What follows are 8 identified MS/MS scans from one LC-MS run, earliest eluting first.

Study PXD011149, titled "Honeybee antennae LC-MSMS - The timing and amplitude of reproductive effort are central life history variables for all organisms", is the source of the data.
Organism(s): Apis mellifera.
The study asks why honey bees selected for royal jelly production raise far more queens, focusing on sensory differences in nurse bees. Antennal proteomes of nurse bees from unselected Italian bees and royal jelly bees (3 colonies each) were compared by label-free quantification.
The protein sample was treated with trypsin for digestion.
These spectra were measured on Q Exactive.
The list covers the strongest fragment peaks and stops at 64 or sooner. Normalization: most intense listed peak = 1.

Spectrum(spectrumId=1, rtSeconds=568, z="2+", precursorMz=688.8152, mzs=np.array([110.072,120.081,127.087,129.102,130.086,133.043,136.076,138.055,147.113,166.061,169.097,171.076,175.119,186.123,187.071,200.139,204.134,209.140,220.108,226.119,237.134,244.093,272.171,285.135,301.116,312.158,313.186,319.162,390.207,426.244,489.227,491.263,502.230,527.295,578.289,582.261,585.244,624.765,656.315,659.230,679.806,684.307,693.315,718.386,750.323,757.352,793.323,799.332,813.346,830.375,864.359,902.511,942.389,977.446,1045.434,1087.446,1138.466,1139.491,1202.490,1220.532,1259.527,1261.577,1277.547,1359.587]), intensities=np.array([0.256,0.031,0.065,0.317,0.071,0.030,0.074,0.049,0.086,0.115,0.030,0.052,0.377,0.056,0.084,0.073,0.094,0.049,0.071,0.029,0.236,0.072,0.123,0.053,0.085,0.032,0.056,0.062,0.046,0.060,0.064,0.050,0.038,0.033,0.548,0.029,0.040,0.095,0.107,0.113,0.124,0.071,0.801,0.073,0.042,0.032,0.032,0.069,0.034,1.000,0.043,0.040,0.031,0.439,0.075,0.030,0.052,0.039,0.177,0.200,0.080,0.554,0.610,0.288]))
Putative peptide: VGGGEFHDSTSQR
How sure: 0.99
Alternative assignments: none
Mass error: +3.0 ppm; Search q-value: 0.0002; Protein match: Titin isoform X1 (LOC408677, A0A7M7GXZ5)
Fragment annotation:
110.07 → imm. H
120.08 → imm. F
129.10 → a2
175.12 → y1
186.12 → a3
187.07 → internal GE
244.09 → internal GGE
285.14 → internal FH
301.12 → internal GGGE
390.21 → y3
489.23 → y8++
491.26 → y4
578.29 → y5
582.26 → y10++
656.32 → a7
679.81 → precursor-H2O++
684.31 → b7
693.32 → y6
799.33 → b8
813.35 → y7-NH3
830.38 → y7
977.45 → y8
1202.49 → b12
1220.53 → y11
1259.53 → y12-H2O
1277.55 → y12

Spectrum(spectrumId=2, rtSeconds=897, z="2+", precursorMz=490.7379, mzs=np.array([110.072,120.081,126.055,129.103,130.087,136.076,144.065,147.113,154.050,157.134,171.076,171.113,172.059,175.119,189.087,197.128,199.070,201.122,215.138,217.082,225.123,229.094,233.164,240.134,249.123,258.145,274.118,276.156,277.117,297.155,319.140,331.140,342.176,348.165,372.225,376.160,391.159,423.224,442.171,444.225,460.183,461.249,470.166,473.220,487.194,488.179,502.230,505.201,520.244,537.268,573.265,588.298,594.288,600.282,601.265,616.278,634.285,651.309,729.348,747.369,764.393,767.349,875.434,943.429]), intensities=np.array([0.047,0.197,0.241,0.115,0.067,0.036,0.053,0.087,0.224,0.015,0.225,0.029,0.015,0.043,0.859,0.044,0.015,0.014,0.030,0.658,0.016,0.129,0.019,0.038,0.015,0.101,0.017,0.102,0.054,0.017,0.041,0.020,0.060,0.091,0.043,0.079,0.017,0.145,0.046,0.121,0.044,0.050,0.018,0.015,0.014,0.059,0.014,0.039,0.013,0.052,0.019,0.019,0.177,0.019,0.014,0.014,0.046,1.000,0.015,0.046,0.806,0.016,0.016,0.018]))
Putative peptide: SELGGNFEK
How sure: 0.99
Alternative assignments: none
Mass error: +0.2 ppm; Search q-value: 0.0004; Protein match: Annexin (LOC409533, A0A7M7TFN0)
Fragment annotation:
120.08 → imm. F
129.10 → y1-H2O
130.09 → y1-NH3
147.11 → y1
171.11 → internal LG
189.09 → a2
199.07 → b2-H2O
217.08 → b2
229.09 → internal GGN
249.12 → internal FE-CO
258.15 → y2-H2O
276.16 → y2
277.12 → internal FE
319.14 → internal GNF
342.18 → internal LGGN
376.16 → internal GGNF
391.16 → internal NFE
423.22 → y3
520.24 → y4-NH3
537.27 → y4
594.29 → y5
634.29 → y6-NH3
651.31 → y6
747.37 → y7-NH3
764.39 → y7

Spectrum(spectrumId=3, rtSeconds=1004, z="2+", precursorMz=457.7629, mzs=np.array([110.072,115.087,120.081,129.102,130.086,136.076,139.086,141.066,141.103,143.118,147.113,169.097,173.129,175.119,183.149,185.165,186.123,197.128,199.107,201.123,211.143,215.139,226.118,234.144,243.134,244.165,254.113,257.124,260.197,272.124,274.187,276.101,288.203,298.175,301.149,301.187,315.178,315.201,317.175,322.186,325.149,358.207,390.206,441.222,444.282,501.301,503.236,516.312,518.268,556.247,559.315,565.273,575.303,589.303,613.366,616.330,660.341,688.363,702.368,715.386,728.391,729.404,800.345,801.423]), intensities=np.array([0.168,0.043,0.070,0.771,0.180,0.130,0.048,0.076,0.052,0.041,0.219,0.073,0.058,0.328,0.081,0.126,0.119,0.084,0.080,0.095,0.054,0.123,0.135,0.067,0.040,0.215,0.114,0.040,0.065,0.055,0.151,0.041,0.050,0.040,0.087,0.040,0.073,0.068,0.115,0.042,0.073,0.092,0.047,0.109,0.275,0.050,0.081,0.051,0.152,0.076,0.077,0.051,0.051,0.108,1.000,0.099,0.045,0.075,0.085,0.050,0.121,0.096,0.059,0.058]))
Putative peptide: IEEVPLSK
How sure: 0.90
Alternative assignments: none
Mass error: -0.9 ppm; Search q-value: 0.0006; Protein match: Protein strawberry notch-like (LOC100578826, A0A7M7MMX5)
Fragment annotation:
129.10 → y1-H2O
130.09 → y1-NH3
147.11 → y1
215.14 → a2
234.14 → y2
243.13 → b2
444.28 → y4

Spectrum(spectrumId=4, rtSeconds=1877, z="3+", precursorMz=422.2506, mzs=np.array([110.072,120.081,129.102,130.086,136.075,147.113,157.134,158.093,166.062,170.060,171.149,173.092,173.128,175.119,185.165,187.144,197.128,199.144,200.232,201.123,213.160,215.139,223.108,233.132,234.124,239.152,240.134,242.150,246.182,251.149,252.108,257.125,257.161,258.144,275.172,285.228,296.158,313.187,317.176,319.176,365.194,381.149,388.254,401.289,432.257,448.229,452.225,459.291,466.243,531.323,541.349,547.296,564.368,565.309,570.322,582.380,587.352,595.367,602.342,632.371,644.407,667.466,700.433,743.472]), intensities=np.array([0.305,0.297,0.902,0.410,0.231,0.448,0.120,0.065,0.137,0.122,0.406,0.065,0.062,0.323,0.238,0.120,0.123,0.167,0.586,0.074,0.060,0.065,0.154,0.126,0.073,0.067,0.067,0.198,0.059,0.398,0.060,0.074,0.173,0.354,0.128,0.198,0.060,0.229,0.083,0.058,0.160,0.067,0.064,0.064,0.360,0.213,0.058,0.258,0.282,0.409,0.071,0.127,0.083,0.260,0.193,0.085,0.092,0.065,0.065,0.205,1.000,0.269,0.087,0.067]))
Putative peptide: IHNTVLQAIQK
How sure: 0.99
Alternative assignments: none
Mass error: +0.0 ppm; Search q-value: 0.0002; Protein match: Reticulon-like protein (102656074, A0A7M7LMQ9)
Fragment annotation:
110.07 → imm. H
129.10 → y1-H2O
130.09 → y1-NH3
147.11 → y1
251.15 → b2
257.16 → y2-H2O
258.14 → y2-NH3
275.17 → y2
313.19 → internal LQA
365.19 → b3
388.25 → y3
448.23 → b4-H2O
452.23 → internal HNTV
459.29 → y4
466.24 → b4
547.30 → b5-H2O
565.31 → b5
570.32 → y5-NH3
587.35 → y5
700.43 → y6

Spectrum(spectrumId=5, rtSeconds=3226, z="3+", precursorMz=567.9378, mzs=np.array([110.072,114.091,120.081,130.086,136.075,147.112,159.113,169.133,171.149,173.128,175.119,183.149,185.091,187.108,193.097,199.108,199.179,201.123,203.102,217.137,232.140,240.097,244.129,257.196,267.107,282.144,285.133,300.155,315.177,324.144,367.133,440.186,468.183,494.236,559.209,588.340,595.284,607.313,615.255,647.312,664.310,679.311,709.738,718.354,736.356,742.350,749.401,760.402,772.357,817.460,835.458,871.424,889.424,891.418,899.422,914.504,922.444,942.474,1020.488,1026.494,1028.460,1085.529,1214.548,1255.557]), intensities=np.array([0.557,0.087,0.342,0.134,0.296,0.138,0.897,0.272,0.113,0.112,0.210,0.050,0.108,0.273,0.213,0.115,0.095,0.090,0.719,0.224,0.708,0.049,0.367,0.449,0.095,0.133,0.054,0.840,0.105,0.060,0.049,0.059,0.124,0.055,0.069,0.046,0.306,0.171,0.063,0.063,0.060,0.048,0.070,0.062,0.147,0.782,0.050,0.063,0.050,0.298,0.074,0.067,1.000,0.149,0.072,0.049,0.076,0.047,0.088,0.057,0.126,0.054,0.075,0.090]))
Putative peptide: SVEQVIHEYETSPPS
How sure: 0.90
Alternative assignments: none
Mass error: +1.3 ppm; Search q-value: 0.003; Protein match: Sarcalumenin isoform X1 (LOC100576703, A0A7M7L6D1)
Fragment annotation:
110.07 → imm. H
136.08 → imm. Y
159.11 → a2
185.09 → y2-H2O
187.11 → b2
203.10 → y2
282.14 → y3-H2O
300.16 → y3
1085.53 → b9

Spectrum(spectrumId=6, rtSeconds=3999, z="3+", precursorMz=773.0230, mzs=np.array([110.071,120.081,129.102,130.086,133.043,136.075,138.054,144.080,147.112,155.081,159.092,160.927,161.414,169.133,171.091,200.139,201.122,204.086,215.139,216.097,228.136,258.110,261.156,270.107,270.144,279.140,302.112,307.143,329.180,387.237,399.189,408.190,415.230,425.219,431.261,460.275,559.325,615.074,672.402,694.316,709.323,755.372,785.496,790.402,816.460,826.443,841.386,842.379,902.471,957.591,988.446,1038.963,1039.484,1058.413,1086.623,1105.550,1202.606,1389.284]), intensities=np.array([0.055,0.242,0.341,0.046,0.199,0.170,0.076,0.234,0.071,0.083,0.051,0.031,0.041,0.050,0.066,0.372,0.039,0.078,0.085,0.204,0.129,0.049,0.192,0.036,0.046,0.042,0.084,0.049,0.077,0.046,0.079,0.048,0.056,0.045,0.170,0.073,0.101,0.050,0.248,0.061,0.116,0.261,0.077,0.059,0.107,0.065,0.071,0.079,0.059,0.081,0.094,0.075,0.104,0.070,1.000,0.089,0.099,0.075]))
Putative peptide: NTEGSYTC(+57.02)SC(+57.02)APGFILQGLNK
How sure: 0.90
Alternative assignments: none
Mass error: -1.9 ppm; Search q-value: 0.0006; Protein match: Low-density lipoprotein receptor-related protein 2 isoform X1 (LOC552358, A0A7M7MMM4)
Fragment annotation:
120.08 → imm. F
129.10 → y1-H2O
130.09 → y1-NH3
133.04 → imm. C(cam)
136.08 → imm. Y
147.11 → y1
216.10 → b2
261.16 → y2
415.23 → internal PGFI
431.26 → y4
559.33 → y5
672.40 → y6
785.50 → y7
1086.62 → y10

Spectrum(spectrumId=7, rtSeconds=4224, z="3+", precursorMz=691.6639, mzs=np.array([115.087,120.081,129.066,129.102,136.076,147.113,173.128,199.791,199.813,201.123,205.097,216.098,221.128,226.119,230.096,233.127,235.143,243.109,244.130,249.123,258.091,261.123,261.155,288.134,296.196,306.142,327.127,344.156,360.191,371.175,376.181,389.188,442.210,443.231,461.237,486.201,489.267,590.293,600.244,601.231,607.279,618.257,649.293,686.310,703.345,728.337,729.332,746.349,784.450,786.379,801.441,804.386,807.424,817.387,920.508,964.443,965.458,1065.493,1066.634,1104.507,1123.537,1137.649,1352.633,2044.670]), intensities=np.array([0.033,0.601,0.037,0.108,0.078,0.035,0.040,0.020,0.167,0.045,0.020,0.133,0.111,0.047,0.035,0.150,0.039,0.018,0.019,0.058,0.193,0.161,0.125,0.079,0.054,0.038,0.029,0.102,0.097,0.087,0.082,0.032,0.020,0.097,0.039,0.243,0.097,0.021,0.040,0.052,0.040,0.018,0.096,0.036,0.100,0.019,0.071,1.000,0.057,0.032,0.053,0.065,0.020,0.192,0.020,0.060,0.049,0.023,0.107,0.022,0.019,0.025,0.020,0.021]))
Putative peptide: TNQPYVTFGTFAPC(+57.02)IDNK
How sure: 0.99
Alternative assignments: none
Mass error: +1.2 ppm; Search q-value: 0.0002; Protein match: Carboxylic ester hydrolase (LOC409171, A0A7M7R6Z5)
Fragment annotation:
120.08 → imm. F
129.10 → y1-H2O
136.08 → imm. Y
147.11 → y1
173.13 → internal VT-CO
201.12 → internal VT
205.10 → internal FG
216.10 → b2
221.13 → internal TF-CO
226.12 → internal QP
230.10 → internal PC(+57.02)-CO
233.13 → internal PY-CO
243.11 → internal NQ
244.13 → y2-NH3
249.12 → internal TF
258.09 → internal PC(+57.02)
261.12 → internal PY
261.16 → y2
288.13 → internal TFG-H2O
306.14 → internal TFG
327.13 → b3-NH3
344.16 → b3
360.19 → internal PYV
371.18 → internal PC(+57.02)I
376.18 → y3
442.21 → internal APC(+57.02)I
461.24 → internal PYVT
486.20 → internal PC(+57.02)ID
489.27 → y4
600.24 → internal PC(+57.02)IDN
649.29 → y5
686.31 → b6-NH3
703.35 → b6
728.34 → y6-H2O
729.33 → y6-NH3
746.35 → y6
786.38 → b7-H2O
804.39 → b7
817.39 → y7
964.44 → y8
1065.49 → y9
1104.51 → y10-H2O
1352.63 → y12-H2O

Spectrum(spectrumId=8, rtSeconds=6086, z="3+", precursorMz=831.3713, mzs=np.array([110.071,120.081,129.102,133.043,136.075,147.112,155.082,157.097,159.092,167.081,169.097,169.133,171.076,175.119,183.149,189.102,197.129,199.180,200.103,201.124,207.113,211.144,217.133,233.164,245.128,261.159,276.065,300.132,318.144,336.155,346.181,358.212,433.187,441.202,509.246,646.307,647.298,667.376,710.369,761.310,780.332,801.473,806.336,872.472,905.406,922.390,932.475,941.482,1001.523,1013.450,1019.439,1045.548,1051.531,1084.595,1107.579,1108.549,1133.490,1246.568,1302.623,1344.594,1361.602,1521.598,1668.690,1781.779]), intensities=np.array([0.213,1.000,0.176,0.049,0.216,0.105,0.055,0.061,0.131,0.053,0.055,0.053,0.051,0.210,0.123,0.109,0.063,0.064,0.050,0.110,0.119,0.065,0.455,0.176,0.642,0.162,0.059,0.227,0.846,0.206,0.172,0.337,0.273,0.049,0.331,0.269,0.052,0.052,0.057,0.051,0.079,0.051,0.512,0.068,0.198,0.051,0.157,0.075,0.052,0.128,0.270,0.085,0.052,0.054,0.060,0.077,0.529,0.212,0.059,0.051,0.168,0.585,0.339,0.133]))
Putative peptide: FSTMPFLFC(+57.02)DINNVC(+57.02)HYGNR
How sure: 0.99
Alternative assignments: none
Mass error: +2.0 ppm; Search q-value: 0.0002; Protein match: Collagen alpha-1(IV) chain (LOC408552, A0A7M7R5C5)
Fragment annotation:
110.07 → imm. H
120.08 → imm. F
133.04 → imm. C(cam)
136.08 → imm. Y
175.12 → y1
207.11 → a2
217.13 → internal PF-CO
233.16 → internal FL-CO
245.13 → internal PF
261.16 → internal FL
276.07 → internal C(+57.02)D
318.14 → b3-H2O
336.16 → b3
346.18 → y3
358.21 → internal PFL
509.25 → y4
646.31 → y5
761.31 → y12++
806.34 → y6
905.41 → y7
1013.45 → y16++
1019.44 → y8
1133.49 → y9
1246.57 → y10
1344.59 → y11-NH3
1361.60 → y11
1668.69 → y13
1781.78 → y14